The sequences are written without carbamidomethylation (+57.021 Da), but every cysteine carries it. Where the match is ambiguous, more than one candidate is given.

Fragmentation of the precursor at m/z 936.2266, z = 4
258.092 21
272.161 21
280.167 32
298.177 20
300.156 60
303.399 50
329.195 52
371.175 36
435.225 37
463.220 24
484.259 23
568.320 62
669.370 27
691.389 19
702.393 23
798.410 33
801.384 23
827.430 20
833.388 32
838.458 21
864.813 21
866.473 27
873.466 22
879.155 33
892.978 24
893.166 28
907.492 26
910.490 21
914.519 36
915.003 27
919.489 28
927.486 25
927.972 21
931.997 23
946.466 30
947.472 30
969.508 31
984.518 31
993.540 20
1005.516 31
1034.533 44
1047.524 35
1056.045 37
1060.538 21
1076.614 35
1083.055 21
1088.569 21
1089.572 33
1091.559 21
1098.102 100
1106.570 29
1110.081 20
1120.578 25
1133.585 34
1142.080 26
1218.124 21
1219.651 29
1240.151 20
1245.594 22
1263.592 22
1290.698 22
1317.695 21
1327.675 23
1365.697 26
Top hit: LADYPCLLTSEPVTATM(ox)MTNIIALHK(carb)ETPGAPAR
Match probability: 75%
Could also be: LADYPCLLTSEPVTATMM(ox)TNIIALHK(carb)ETPGAPAR, 15%
The peaks do not settle the modification site.
Neutral mass: 3740.877 Da
Annotation for the first candidate: PC internal = 258.092, a3 = 272.161, PVT-H2O internal = 280.167, PVT internal = 298.177, b3 = 300.156, PCL internal = 371.175, a4 = 435.225, b4 = 463.220, PCLL internal = 484.259, y6 = 568.320, y7 = 669.370, y13++ = 702.393, y8 = 798.410, b7 = 833.388, y16++ = 866.473, y17++ = 931.997, b8 = 946.466, b8 isotope = 947.472, y9 = 969.508, y18++ = 1005.516, b9 = 1047.524, y19++ = 1056.045, y20-NH3++ = 1083.055, y10-H2O = 1088.569, y20++ = 1091.559, y10 = 1106.570, y21-CH4SO++ = 1110.081, y21-NH3++ = 1133.585, y21++ = 1142.080, y11 = 1219.651, y23++ = 1240.151, b11-H2O = 1245.594, b11 = 1263.592, y12 = 1290.698

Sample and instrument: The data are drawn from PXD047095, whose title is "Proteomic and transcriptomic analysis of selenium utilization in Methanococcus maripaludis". The sample is from Methanococcus maripaludis. The sample: strain: JJ (DSM 2067); genome: CP026606; material: cells; medium: McSe medium. Enzymatic digestion was performed using trypsin. The mass spectrometer used was Q Exactive, with HCD as the fragmentation method.